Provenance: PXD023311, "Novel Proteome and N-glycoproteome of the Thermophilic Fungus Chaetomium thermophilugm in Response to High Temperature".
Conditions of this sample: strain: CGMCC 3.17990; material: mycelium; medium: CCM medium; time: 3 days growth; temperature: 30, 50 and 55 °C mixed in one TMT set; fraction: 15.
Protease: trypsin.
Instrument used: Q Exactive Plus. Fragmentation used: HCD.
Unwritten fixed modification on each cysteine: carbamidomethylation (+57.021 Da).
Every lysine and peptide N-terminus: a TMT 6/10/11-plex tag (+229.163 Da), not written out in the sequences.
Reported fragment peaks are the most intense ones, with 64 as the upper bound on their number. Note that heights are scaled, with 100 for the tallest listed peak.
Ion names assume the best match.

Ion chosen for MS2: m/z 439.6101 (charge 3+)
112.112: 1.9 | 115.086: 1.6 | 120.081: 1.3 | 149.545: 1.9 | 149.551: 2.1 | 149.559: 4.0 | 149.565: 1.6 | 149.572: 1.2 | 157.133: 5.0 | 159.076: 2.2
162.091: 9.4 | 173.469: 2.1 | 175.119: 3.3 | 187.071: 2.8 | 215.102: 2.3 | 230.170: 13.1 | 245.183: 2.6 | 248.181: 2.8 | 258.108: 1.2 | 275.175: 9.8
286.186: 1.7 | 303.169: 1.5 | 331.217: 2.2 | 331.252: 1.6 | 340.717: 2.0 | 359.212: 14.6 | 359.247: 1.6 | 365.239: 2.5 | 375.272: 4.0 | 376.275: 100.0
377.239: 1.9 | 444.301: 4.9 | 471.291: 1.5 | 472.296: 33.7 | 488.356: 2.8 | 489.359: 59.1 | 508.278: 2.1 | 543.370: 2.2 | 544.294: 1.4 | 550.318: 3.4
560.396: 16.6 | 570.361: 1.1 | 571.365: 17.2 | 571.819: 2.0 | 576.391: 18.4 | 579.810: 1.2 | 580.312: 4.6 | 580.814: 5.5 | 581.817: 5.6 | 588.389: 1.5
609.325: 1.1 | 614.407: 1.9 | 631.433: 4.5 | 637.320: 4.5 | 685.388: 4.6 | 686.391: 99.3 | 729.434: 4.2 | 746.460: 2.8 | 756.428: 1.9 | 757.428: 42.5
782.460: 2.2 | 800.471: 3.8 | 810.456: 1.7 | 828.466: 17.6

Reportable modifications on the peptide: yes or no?
Nope.

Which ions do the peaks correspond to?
{"y1": 376.275, "y2": 489.359, "y2++": 245.183, "y3": 560.396, "y4": 631.433, "y5": 746.460, "b1": 359.212, "b2": 472.296, "b3": 571.365, "b4": 686.391, "b5": 757.428, "b6": 828.466, "y1-NH3": 359.247, "y4-NH3": 614.407, "y5-NH3": 729.434, "b6-H2O": 810.456, "a1": 331.217, "a2": 444.301, "a3": 543.370, "a6": 800.471, "internal DA-CO": 159.076, "internal DA": 187.071, "internal VD": 215.102, "internal DAA": 258.108, "cleaved tag": 230.170}

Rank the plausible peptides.
ELVDAAIK
Probability: 0.99

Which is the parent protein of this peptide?
Fe2OG dioxygenase domain-containing protein (CTHT_0064990, G0SG45, Chaetomium thermophilum), residues 24 to 31.

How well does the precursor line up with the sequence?
Error in ppm: -2.4 (calculated m/z 439.6112).

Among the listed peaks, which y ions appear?
y1, y2, y3, y4 and y5.